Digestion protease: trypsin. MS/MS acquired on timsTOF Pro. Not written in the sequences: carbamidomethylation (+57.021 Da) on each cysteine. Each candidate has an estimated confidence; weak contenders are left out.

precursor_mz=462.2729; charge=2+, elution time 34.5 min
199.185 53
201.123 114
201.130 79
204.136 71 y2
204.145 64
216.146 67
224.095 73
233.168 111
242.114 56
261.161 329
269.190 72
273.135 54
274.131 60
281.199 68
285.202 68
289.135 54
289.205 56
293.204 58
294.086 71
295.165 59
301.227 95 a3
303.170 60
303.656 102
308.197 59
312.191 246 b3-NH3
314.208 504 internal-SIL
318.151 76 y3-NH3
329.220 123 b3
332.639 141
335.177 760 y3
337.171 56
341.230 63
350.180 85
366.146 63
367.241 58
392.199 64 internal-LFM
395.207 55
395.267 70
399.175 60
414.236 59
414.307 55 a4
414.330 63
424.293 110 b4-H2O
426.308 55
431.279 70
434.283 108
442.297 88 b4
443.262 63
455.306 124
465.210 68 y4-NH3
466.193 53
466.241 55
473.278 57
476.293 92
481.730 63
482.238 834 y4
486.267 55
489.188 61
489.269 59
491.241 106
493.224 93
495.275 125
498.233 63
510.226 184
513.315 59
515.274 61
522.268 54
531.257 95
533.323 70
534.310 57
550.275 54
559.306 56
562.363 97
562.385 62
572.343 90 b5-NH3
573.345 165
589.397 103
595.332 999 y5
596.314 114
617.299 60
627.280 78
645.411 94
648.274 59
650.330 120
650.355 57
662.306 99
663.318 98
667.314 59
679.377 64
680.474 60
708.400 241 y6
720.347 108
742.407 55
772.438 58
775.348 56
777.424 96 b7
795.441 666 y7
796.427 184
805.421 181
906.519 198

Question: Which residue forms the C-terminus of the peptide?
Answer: Lysine, symbol K.

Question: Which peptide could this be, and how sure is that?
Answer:
#1 KSILFMGK (99%)

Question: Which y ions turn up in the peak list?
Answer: y2, y3, y4, y5, y6 and y7.

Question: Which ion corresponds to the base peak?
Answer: mz=595.332; ion=y5; description=the last 5 residues (LFMGK), charge 1+